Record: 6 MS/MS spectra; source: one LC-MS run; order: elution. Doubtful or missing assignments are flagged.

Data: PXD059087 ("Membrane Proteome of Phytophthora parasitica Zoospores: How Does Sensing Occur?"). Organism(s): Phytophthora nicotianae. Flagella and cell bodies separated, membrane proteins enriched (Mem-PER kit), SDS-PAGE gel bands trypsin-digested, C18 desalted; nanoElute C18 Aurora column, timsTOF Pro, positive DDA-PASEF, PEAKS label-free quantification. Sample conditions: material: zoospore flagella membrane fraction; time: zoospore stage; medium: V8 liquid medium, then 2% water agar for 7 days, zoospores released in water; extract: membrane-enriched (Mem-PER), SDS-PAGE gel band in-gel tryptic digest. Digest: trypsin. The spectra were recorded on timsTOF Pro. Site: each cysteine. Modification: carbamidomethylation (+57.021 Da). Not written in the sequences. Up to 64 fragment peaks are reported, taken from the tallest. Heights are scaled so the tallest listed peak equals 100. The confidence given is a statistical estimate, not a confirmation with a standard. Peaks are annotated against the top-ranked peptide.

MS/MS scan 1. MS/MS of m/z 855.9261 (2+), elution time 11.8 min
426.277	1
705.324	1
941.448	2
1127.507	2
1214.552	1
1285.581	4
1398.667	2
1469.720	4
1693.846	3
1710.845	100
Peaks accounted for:
| m/z | ion |
|---|---|
| 705.324 | y6 |
| 941.448 | y8 |
| 1127.507 | y10 |
| 1214.552 | y11 |
| 1285.581 | y12 |
| 1398.667 | y13 |
| 1469.720 | y14 |
| 426.277 | b4 |
| 1710.845 | precursor |
Putative IDs:
1. LQAIASGEHVNATEDR (prob. 90%)
Molecular formula: C70H115N23O27; Monoisotopic mass: 1709.8333 Da; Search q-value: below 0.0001; Measured neutral mass: 1709.838 Da; Order not shown by the fragments: L1-Q2, G7-E8, H9-V10, N11-R16

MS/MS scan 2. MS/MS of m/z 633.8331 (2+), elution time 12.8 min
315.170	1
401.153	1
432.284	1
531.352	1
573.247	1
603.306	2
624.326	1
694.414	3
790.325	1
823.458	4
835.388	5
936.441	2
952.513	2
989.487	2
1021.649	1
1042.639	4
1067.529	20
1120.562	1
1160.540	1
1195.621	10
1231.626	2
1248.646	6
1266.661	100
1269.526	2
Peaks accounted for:
| m/z | ion |
|---|---|
| 432.284 | y4 |
| 531.352 | y5 |
| 694.414 | y6 |
| 823.458 | y7 |
| 952.513 | y8 |
| 1067.529 | y9 |
| 1195.621 | y10 |
| 315.170 | b3 |
| 573.247 | b5 |
| 835.388 | b7 |
| 936.441 | b8 |
| 1120.562 | b10 |
| 1266.661 | precursor |
Putative IDs:
1. AKDEEYVTALK (prob. 99%)
Molecular formula: C56H91N13O20; Monoisotopic mass: 1265.6503 Da; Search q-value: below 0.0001; Measured neutral mass: 1265.652 Da; Order not shown by the fragments: A9-L10

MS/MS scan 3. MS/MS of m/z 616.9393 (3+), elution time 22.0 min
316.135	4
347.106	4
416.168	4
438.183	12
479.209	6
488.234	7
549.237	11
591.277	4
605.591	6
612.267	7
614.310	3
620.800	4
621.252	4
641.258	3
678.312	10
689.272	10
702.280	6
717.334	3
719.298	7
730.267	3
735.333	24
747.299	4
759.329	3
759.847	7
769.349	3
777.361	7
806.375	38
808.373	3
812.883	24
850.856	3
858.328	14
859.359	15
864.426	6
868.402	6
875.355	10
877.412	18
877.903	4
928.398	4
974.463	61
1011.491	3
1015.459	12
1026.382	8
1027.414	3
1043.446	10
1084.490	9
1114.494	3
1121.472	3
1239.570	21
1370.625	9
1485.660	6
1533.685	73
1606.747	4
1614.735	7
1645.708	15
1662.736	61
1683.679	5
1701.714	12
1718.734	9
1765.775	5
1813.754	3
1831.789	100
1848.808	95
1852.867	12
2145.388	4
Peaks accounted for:
| m/z | ion |
|---|---|
| 591.277 | y4 |
| 678.312 | y5 |
| 735.333 | y6 |
| 806.375 | y7 |
| 877.412 | y8 |
| 974.463 | y9 |
| 1239.570 | y11 |
| 1370.625 | y12 |
| 1533.685 | y13 |
| 1662.736 | y14 |
| 316.135 | b2 |
| 747.299 | b5 |
| 875.355 | b6 |
| 438.183 | b6^2 |
| 1043.446 | b8 |
| 1114.494 | b9 |
| 717.334 | y6-H2O |
| 1645.708 | y14-NH3 |
| 858.328 | b6-NH3 |
| 549.237 | b9-NH3^2 |
| 621.252 | b11-NH3^2 |
| 719.298 | a5 |
| 1848.808 | precursor |
Putative IDs:
1. WEYMHQPAAGSWEEK (prob. 99%)
Molecular formula: C84H113N21O25S; Monoisotopic mass: 1847.7937 Da; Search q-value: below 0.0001; Measured neutral mass: 1847.796 Da; Order not shown by the fragments: W12-K15

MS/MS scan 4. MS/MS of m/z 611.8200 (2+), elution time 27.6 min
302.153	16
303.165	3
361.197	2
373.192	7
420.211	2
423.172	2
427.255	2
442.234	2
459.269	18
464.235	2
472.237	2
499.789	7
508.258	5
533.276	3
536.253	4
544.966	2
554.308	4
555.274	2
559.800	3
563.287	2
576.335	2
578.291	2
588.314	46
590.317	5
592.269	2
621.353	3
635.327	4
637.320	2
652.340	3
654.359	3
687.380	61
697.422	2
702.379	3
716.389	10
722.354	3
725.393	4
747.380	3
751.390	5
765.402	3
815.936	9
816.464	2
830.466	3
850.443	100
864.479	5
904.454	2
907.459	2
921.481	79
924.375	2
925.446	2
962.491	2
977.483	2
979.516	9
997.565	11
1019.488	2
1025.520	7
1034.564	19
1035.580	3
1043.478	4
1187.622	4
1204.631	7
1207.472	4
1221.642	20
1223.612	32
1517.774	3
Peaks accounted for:
| m/z | ion |
|---|---|
| 459.269 | y4 |
| 588.314 | y5 |
| 687.380 | y6 |
| 850.443 | y7 |
| 921.481 | y8 |
| 1034.564 | y9 |
| 302.153 | b3 |
| 373.192 | b4 |
| 536.253 | b5 |
| 635.327 | b6 |
| 904.454 | y8-NH3 |
| 508.258 | a5 |
Putative IDs:
1. GMLAYVEGVQR (prob. 99%)
Molecular formula: C53H87N15O16S; Monoisotopic mass: 1221.6176 Da; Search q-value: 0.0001; Measured neutral mass: 1221.625 Da; Order not shown by the fragments: G1-M2, G8-R11

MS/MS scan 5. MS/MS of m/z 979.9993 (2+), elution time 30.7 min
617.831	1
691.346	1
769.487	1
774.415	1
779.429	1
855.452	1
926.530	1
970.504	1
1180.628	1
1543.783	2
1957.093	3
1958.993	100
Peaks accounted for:
| m/z | ion |
|---|---|
| 1180.628 | y10 |
| 1543.783 | y13 |
| 617.831 | y11-NH3^2 |
| 1958.993 | precursor |
Putative IDs:
1. STVGAYEAEEVGVEHLLR (prob. 60%)
Measured neutral mass: 1957.984 Da

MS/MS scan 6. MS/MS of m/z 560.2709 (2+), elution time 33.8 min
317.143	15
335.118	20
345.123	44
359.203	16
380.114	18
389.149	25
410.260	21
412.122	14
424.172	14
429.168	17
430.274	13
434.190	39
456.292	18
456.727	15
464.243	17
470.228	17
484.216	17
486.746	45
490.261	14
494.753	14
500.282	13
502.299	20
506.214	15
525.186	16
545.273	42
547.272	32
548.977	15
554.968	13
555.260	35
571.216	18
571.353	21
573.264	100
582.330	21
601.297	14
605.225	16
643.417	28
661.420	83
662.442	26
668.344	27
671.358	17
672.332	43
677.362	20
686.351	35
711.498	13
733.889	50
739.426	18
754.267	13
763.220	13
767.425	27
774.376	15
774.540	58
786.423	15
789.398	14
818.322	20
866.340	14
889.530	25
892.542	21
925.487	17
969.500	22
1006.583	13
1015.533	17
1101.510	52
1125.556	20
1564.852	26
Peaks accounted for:
| m/z | ion |
|---|---|
| 335.118 | y3 |
| 434.190 | y4 |
| 547.272 | y5 |
| 573.264 | b5 |
| 686.351 | b6 |
| 555.260 | b5-H2O |
| 668.344 | b6-H2O |
| 545.273 | a5 |
Putative IDs:
1. ALDSWIVSDN (prob. 90%)
Molecular formula: C49H74N12O18; Monoisotopic mass: 1118.5244 Da; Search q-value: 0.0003; Measured neutral mass: 1118.527 Da; Order not shown by the fragments: A1-W5, S8-N10